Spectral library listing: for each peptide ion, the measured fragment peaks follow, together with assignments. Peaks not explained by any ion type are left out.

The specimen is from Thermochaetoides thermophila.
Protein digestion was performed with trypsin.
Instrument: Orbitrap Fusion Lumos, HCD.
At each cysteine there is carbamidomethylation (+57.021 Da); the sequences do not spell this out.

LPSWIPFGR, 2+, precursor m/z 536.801
183.1491	162	a2
185.0920	114	internal PS
211.1441	127	b2
232.1403	11	y2
238.6344	13	y4^2
246.1236	29	internal SW-CO
256.1083	13	internal SW-H2O
272.1757	24	internal WI-CO
274.1187	83	internal SW
280.1654	16	b3-H2O
298.1763	67	b3
300.1710	16	internal WI
353.1610	101	internal PSW-H2O
369.1921	12	internal SWI-H2O
371.1717	186	internal PSW
379.2089	24	y3
387.2030	12	internal SWI
422.7277	11	y7-H2O^2
456.2604	136	a4
458.2503	17	y4-H2O
459.2354	52	y4-NH3
466.2447	47	b4-H2O
471.2530	22	y8-H2O^2
476.2616	999	y4
480.2586	465	y8^2
484.2555	159	b4
527.7952	15	parent-H2O^2
569.3445	45	a5
579.3284	12	b5-H2O
589.3458	291	y5
597.3403	28	b5
775.4248	352	y6
844.4462	32	y7-H2O
862.4564	793	y7
959.5089	191	y8
Confidence in the match: near certain

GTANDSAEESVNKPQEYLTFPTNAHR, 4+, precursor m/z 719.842
186.0871	44	internal AN
201.0865	32	internal AE
212.1027	115	b3-H2O
226.1184	81	internal PQ
230.0771	46	internal ND
243.1451	47	internal NK
259.0920	24	internal EE
301.1141	46	internal AND
312.1770	27	y2
339.1768	30	y6-H2O^2
348.1825	283	y6^2
355.1612	67	internal PQE
383.2151	41	y3
388.1460	22	internal ANDS
421.7168	92	y7^2
441.1728	26	b5-H2O
442.1564	25	b5-NH3
459.1836	29	b5
497.2577	89	y4
518.2242	44	internal PQEY
529.1892	24	b6-NH3
598.3046	155	y5
599.2433	23	b7-H2O
631.3089	34	internal PQEYL
677.3469	57	y6-H2O
678.3351	56	y6-NH3
695.3576	999	y6
732.3593	21	internal PQEYLT
787.3895	37	y13^2
842.4258	261	y7
851.4399	22	y14^2
908.4609	25	y15^2
908.9607	30	y15^2 isotope
943.4729	330	y8
1001.5079	61	y17^2
1056.5571	103	y9
1066.0286	25	y18^2
1066.5334	41	y18^2 isotope
1130.5511	21	y19^2
1131.0513	41	y19^2 isotope
1219.6188	30	y10
1573.7719	79	y13
Confidence in the match: near certain

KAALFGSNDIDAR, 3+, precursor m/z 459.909
183.1125	21	b2-NH3
184.0712	28	internal SN-H2O
200.1389	28	b2
201.1230	75	internal DI-CO
202.0819	47	internal SN
205.0966	24	internal FG
229.1179	25	internal DI
229.1294	46	y2-NH3
230.0768	49	internal ND
246.1558	999	y2
253.1654	31	b3-H2O
254.1497	20	b3-NH3
256.1653	40	internal AAL
271.1762	60	b3
317.1086	35	internal SND
344.1560	32	y3-NH3
356.2658	74	a4
361.1830	860	y3
366.2495	23	b4-H2O
367.2338	39	b4-NH3
374.1307	45	internal GSND
384.2606	419	b4
474.2669	278	y4
503.3339	76	a5
531.3291	162	b5
560.3560	34	a6
570.3399	29	b6-H2O
571.2834	19	y5-H2O
588.3505	147	b6
589.2941	295	y5
647.3868	20	a7
657.3719	61	b7-H2O
675.3823	76	b7
686.3103	77	y6-NH3
703.3368	156	y6
773.3430	39	y7-NH3
789.4252	29	b8
790.3680	42	y7
829.3812	26	y8-H2O
830.3649	95	y8-NH3
847.3900	61	y8
886.4422	42	b9-H2O
887.4285	62	b9-NH3
904.4520	204	b9
Confidence in the match: near certain

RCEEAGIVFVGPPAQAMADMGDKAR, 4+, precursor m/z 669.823
219.1491	190	internal VF-CO
247.1438	81	internal VF
374.2515	146	y3
458.2205	60	b8^2
486.8993	134	y14^3
531.7542	69	b9^2
677.3395	187	y6
681.3185	208	y13^2
703.2825	486	b6
729.8448	999	y14^2
758.3551	649	y15^2
758.8561	690	y15^2 isotope
788.3699	167	a7
807.8889	201	y16^2
816.3669	898	b7
863.4083	110	y8
881.4231	160	y17^2
881.9265	249	y17^2 isotope
887.4417	109	a8
915.4339	670	b8
994.4464	175	y9
1034.5061	80	a9
1062.5033	222	b9
1065.4790	209	y10
1193.5446	65	y11
1218.5905	93	b11
1264.5776	88	y12
1361.6307	255	y13
Confidence in the match: near certain

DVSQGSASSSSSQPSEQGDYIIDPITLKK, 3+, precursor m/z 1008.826
187.1072	768	a2
198.0863	73	internal SQ-H2O
215.1020	410	b2
216.0973	276	internal SQ
273.1190	99	internal SQG
275.2068	116	y2
284.1233	69	b3-H2O
302.1354	54	b3
312.1917	60	internal PIT
343.2333	59	internal TLK
388.2916	59	y3
425.2749	44	internal PITL
442.1923	126	internal QPSE
470.1870	53	b5-NH3
487.2135	47	b5
489.3385	161	y4
553.3704	99	internal PITLK
614.2415	243	internal PSEQGD
627.2726	69	b7-H2O
699.4753	999	y6
814.5021	395	y7
900.4778	44	y16-NH3^2
908.9871	211	y16^2
909.4872	368	y16^2 isotope
927.5864	265	y8
964.5026	65	y17-NH3^2
1040.6700	121	y9
1147.0780	52	y21^2
1203.7306	162	y10
1318.7570	57	y11
1375.7789	202	y12
1503.8345	101	y13
1816.9661	210	y16
1817.9681	420	y16 isotope
Confidence in the match: near certain

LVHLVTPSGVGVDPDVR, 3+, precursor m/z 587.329
185.0920	26	internal PS
185.1648	19	a2
213.0870	20	internal DP
215.1026	25	internal VD
224.1030	27	internal PSG-H2O
242.1136	26	internal PSG
243.6373	80	y4^2
251.1503	44	internal HL
257.1610	17	y2-NH3
272.1243	51	internal GVD
274.1875	780	y2
301.1510	41	y5^2
313.1873	33	internal GVGV
332.2096	30	b6^2
341.1822	17	internal PSGV
350.2189	233	b3
389.2147	33	y3
415.2502	28	b8-H2O^2
435.3081	33	a4
443.7612	88	b9-H2O^2
451.2670	32	internal HLVT
452.7665	67	b9^2
463.3031	218	b4
469.2408	36	y4-NH3
486.2675	999	y4
502.3008	23	b10^2
530.8116	32	b11^2
534.3768	31	a5
549.2838	16	y11^2
562.3716	272	b5
601.2944	420	y5
635.4241	26	a6
645.4086	141	b6-H2O
663.4193	420	b6
700.3626	139	y6
757.3840	952	y7
829.4924	20	b8-H2O
847.5043	33	b8
856.4523	43	y8
876.5309	29	a9
886.5144	168	b9-H2O
904.5251	407	b9
913.4733	78	y9
975.5991	17	a10
1000.5054	52	y10
1003.5934	70	b10
1042.6045	17	b11-H2O
1060.6146	154	b11
Confidence in the match: near certain